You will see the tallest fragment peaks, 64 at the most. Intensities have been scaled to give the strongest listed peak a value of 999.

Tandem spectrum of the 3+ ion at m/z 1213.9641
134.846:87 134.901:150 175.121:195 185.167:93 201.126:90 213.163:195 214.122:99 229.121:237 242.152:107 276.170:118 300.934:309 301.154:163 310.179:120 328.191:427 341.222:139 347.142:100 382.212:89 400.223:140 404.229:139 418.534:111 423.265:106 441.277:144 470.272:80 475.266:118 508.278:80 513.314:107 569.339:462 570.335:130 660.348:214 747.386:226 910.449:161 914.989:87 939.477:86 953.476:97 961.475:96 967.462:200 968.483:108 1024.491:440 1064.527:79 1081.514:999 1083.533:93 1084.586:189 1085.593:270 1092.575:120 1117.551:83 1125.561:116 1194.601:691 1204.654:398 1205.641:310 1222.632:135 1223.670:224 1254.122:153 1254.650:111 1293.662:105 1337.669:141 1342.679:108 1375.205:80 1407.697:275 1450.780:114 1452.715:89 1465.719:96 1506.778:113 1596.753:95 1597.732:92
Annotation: y1+ at 175.121; y2+ at 276.170; y4+ at 404.229; y5+ at 475.266; y7+ at 660.348; y8+ at 747.386; y9+ at 910.449; y10+ at 967.462; y11+ at 1024.491; y12+ at 1081.514; y13+ at 1194.601; y14+ at 1293.662; y15+ at 1407.697; y16+ at 1506.778; b2+ at 229.121; b3+ at 328.191; b4+ at 441.277; b5+ at 569.339; b3-H2O+ at 310.179; b4-H2O+ at 423.265; b12-NH3+ at 1342.679; a2+ at 201.126; internal VL-CO at 185.167; internal VL at 213.163; internal VN at 214.122; internal LQ at 242.152; internal AGAT at 301.154; internal VLQ at 341.222
Proposed sequence: EVVLQPFNTTETLGNYDVLVNVIGGGYSGQAGATR
Confidence in the match: 99%
Formula: C160H251N43O54 | Precursor error: +13.4 ppm | Intensity explained: 57% | Organism: Leuconostoc gelidum | Residues the ladder does not order: E1-V2, P6-L19, G29-Q30, G32-A33

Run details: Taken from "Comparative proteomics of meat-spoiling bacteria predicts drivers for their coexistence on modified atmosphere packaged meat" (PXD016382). Sample details: material: bacterial cells; medium: meat simulation medium; time: exponential growth phase. Digestion of the proteins employed trypsin. MS instrument: Q Exactive HF-X | fragmentation: HCD.